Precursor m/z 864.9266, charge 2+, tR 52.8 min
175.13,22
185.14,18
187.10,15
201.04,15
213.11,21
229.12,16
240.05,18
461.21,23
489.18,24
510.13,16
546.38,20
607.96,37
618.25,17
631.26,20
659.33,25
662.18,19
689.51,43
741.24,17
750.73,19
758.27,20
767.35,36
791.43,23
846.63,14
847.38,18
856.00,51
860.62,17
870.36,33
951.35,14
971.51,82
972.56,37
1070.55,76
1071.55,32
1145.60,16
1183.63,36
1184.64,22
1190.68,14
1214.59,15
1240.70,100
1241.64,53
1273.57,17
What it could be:
1) FTCHGLVTGQSYIFR (99%)
Modifications: none
Mass error: -3.9 ppm
Bond coverage: 8 of 14
Protein: Myomesin-1 (MYOM1, P52179)
Position in protein: 796-810
Species: Homo sapiens
Precursor neutral mass: 1727.839 Da
Order not shown by the fragments: T2-C3, G9-F14
Ion assignments:
175.13,22 <y_1>
185.14,18 <?>
187.10,15 <?>
201.04,15 <?>
213.11,21 <?>
229.12,16 <?>
240.05,18 <?>
461.21,23 <a_4>
489.18,24 <b_4>
510.13,16 <?>
546.38,20 <b_5>
607.96,37 <?>
618.25,17 <?>
631.26,20 <a_6>
659.33,25 <b_6>
662.18,19 <?>
689.51,43 <y_12²⁺>
741.24,17 <?>
750.73,19 <?>
758.27,20 <b_7>
767.35,36 <?>
791.43,23 <y_14²⁺>
846.63,14 <?>
847.38,18 <?>
856.00,51 <prec-H2O²⁺>
860.62,17 <?>
870.36,33 <y_7>
951.35,14 <?>
971.51,82 <y_8>
972.56,37 <y_8+i>
1070.55,76 <y_9>
1071.55,32 <y_9+i>
1145.60,16 <?>
1183.63,36 <y_10>
1184.64,22 <y_10+i>
1190.68,14 <?>
1214.59,15 <?>
1240.70,100 <y_11>
1241.64,53 <y_11+i>
1273.57,17 <?>

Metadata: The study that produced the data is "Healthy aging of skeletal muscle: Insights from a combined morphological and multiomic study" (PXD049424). In terms of species, the sample is from Homo sapiens. Sample details: material: skeletal muscle biopsy; clinical group: healthy (no neuromuscular disorder); extract: whole tissue protein lysate, tryptic digest. The peptides result from digestion with trypsin. Acquisition details: instrument Orbitrap Fusion Lumos, fragmentation HCD. The fragment scans are low resolution (about ±0.5 m/z).